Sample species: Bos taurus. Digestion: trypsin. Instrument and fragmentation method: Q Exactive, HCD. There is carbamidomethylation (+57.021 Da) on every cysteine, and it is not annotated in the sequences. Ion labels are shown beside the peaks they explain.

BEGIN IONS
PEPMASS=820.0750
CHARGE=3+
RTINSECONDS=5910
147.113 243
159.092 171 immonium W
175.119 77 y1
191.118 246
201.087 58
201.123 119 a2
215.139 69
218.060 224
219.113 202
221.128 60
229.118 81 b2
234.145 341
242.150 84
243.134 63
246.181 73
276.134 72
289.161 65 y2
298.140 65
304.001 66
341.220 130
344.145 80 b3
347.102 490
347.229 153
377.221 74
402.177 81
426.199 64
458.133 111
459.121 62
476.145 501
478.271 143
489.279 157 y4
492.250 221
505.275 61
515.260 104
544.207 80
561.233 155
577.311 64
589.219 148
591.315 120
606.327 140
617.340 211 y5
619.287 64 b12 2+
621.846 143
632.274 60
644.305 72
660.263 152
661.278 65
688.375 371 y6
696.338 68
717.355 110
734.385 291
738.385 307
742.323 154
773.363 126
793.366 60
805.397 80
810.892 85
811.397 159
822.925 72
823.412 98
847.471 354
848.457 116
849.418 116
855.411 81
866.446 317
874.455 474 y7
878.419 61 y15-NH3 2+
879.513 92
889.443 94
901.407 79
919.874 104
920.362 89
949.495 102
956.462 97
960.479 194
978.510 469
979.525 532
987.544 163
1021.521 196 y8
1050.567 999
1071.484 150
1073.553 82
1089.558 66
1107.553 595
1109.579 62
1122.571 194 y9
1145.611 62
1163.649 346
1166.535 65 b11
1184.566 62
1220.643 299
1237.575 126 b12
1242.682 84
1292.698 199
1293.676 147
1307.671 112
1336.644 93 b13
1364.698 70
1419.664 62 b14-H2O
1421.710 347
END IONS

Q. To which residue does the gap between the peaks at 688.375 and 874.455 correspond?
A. The residue mass of tryptophan (W) is 186.079, which matches the gap of 186.080.

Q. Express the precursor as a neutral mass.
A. Subtract 1.00728 from the m/z and multiply the result by 3: 2457.203 Da.

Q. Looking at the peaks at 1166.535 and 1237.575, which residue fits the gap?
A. The two peaks differ by 71.040; this matches alanine (A), residue mass 71.037.

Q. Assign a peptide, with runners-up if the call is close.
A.
#1 VEDVVGSHVEDAVTFWAQSINR (99%)
Apparently also in the isolation window: FAGGSLEMLQQMISK (2+), giving 147.113: y1, 219.113: b2, 234.145: y2, 276.134: b3, 347.229: y3, 478.271: y4, 606.327: y5, 734.385: y6, 847.471: y7, 978.510: y8, 1107.553: y9, 1220.643: y10, 1307.671: y11, 1364.698: y12, 1421.710: y13